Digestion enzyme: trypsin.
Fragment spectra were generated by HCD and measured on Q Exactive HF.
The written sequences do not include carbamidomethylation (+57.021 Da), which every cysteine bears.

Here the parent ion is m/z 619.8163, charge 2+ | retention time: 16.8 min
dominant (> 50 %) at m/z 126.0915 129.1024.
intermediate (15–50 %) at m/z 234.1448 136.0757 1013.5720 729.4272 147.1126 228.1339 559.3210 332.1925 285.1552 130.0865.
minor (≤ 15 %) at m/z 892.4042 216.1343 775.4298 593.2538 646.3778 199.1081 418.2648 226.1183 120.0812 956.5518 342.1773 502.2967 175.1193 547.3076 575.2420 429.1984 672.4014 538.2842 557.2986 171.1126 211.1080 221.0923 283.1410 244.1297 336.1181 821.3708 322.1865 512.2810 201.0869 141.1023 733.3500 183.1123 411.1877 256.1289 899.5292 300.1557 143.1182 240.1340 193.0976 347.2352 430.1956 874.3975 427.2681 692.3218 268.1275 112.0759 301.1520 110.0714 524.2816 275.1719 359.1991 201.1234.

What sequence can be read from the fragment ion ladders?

The precursor sits at m/z 619.8163 with charge 2+, so the neutral mass is 1237.618 Da.

Reading from the C-terminal end, the y series starts at water plus a proton (19.018):
y1 147.1126: +128.0948 = K
y2 234.1448: +87.0322 = S
y4 418.2648: +184.1200 = possibly A + L/I
y5 547.3076: +129.0428 = E
y6 646.3778: +99.0702 = V
The gap from the last y ion to the whole peptide (MH+) is 592.25, which corresponds to a gap, not read here

b series, N-terminal residue first, counted from a proton (1.007):
b2 221.0923: +220.0850 = possibly G + Y
b3 336.1181: +115.0258 = D
b5 593.2538: +257.1357 = possibly A + W, or E + K, or R + T
b6 692.3218: +99.0680 = V
b7 821.3708: +129.0490 = E
b8 892.4042: +71.0334 = A
From the last b ion to the whole peptide (MH+ - H2O): 328.21 = a gap, not read here

Given the precursor mass, the b ion at 892.4042 and the y ion at 234.1448 break bonds that are 113.08 apart: L/I

That gives (220.0850 Da)D(257.1357 Da)VEALSK; these steps do not settle the rest. Each L may be isoleucine.

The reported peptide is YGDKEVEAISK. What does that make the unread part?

220.0850 Da is YG, whose residues add up to 220.085.
257.1357 Da is KE, whose residues add up to 257.138.
The whole peptide comes to 1237.619 Da, against 1237.618 measured.

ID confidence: 99%
Identified fragments: y1 at 147.1126, y2 at 234.1448, y4 at 418.2648, y5 at 547.3076, y6 at 646.3778, y10^2 at 538.2842, b2 at 221.0923, b3 at 336.1181, b5 at 593.2538, b6 at 692.3218, b7 at 821.3708, b7^2 at 411.1877, b8 at 892.4042, y1-H2O at 129.1024, y1-NH3 at 130.0865, y2-H2O at 216.1343, b5-H2O at 575.2420, b8-H2O at 874.3975, a2 at 193.0976, int VEA at 300.1557, int GDK at 301.1520, int EVEA at 429.1984, int GDKE at 430.1956, Imm-Y at 136.0757